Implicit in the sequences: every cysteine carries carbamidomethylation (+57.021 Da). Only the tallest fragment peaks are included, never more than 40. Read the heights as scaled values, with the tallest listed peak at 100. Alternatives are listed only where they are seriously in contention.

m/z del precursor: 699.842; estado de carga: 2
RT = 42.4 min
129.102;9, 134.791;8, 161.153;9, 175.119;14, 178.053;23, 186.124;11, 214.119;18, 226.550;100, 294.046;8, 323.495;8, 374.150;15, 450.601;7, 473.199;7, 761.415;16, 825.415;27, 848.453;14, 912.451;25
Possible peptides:
- VNCLSPGYM(+15.99)LTK (0.90)
Modifications: oxidation on M9
Calculated mass: 1397.6683 Da
Matched intensity: 42%
Bond coverage: 4 of 11
Order not fixed by the main ion series: V1-N2, P6-K12
Assignments: 129.102: y1-H2O | 186.124: a2 | 214.119: b2 | 374.150: b3 | 761.415: y7-CH4SO | 825.415: y7 | 848.453: y8-CH4SO | 912.451: y8

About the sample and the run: The sample was sourced from Fomitopsis pinicola. Peptides were generated by digestion with trypsin. The instrument in this experiment was Orbitrap Exploris 480.